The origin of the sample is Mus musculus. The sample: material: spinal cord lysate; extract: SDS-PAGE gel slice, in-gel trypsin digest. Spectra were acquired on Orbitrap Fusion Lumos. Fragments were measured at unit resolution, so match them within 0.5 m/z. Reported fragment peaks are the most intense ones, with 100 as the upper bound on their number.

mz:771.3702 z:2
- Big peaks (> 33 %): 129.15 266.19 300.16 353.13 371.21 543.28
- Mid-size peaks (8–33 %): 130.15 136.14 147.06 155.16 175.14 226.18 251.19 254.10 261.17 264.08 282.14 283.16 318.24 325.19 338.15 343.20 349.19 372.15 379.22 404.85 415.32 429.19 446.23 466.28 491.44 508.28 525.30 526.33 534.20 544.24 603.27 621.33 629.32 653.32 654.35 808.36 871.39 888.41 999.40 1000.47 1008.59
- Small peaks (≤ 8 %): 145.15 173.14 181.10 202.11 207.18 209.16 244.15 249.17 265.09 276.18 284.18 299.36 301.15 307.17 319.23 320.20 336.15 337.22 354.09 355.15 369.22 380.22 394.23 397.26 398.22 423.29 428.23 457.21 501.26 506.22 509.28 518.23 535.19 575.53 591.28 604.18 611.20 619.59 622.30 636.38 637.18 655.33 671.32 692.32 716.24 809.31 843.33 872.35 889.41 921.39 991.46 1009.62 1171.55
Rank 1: [Ammonia-loss]-QSTAYSLHQPQGNK
Conf.: almost certain, 99%
Lower-ranked matches: n/a
Modifications: ammonia loss on the N-terminus
Molecular formula: C66H100N20O23
Theoretical neutral mass: 1540.7270 Da
Precursor mass error: -0.8 ppm
Share of listed intensity explained: 60%
Protein: Arf-GAP with SH3 domain, ANK repeat and PH domain-containing protein 2 (Asap2, Q7SIG6)
Taxon: Mus musculus
Residues whose order the peaks leave open: Q1-T3
Marked peaks:
129.15  y1-H2O
136.14  Imm-Y
147.06  y1
181.10  b2-H2O
244.15  y2-NH3
261.17  y2
282.14  b3-H2O
300.16  b3
318.24  y3
343.20  a4
353.13  b4-H2O
371.21  b4
372.15  b4 isotope
404.85  y7²⁺
428.23  y4-H2O
429.19  y4-NH3
446.23  y4
506.22  a5
525.30  y5-H2O
526.33  y5-NH3
534.20  b5
535.19  b5 isotope
543.28  y5
544.24  y5 isotope
603.27  b6-H2O
621.33  b6
622.30  b6 isotope
653.32  y6-H2O
654.35  y6-NH3
655.33  y6-NH3 isotope
671.32  y6
808.36  y7
809.31  y7 isotope
871.39  b8
872.35  b8 isotope
921.39  y8
991.46  y9-NH3
999.40  b9
1000.47  b9 isotope
1008.59  y9
1009.62  y9 isotope
1171.55  y10